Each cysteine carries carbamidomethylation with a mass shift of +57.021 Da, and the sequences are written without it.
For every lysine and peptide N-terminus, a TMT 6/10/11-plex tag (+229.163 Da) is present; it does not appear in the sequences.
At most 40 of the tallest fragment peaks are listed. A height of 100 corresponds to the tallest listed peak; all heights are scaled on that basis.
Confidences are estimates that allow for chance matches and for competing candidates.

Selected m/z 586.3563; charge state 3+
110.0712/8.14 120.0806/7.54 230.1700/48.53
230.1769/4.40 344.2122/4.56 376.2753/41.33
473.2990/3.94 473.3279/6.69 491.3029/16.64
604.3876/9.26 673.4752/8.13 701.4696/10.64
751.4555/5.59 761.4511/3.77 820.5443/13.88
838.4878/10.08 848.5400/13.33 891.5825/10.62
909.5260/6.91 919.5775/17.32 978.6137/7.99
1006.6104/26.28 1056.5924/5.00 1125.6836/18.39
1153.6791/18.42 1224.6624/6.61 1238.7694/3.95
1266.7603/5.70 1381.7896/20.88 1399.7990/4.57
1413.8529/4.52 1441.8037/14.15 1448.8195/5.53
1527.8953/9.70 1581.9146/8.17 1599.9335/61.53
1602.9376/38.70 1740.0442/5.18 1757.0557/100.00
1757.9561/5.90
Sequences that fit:
1. NKFASFIDK	99%
Modified residues: only the fixed ones
Elemental formula: C74[13C]12H136N15[15N]3O20
Matched intensity: 70%
Backbone bonds with an ion: 8 of 8
Peptide ends: one end was not made by the enzyme
Marked peaks:
- 120.0806: immonium F
- 230.1700: cleaved tag
- 344.2122: b(1)
- 376.2753: y(1)
- 491.3029: y(2)
- 604.3876: y(3)
- 673.4752: a(2)
- 701.4696: b(2)
- 751.4555: y(4)
- 820.5443: a(3)
- 838.4878: y(5)
- 848.5400: b(3)
- 891.5825: a(4)
- 909.5260: y(6)
- 919.5775: b(4)
- 978.6137: a(5)
- 1006.6104: b(5)
- 1056.5924: y(7)
- 1125.6836: a(6)
- 1153.6791: b(6)
- 1238.7694: a(7)
- 1266.7603: b(7)
- 1381.7896: b(8)
- 1413.8529: y(8)
- 1757.0557: precursor

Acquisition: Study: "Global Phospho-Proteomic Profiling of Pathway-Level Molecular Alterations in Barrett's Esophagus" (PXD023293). Sampled organism(s): Homo sapiens. Conditions of this sample: material: esophageal biopsy; multiplexed: Barrett's esophagus, paired adjacent normal and non-Barrett's control biopsies. The protease used was trypsin. The experiment used Q Exactive HF-X as its mass spectrometer. These are deconvoluted peaks, so an ion of higher charge, the precursor included, can appear at its 1+ m/z.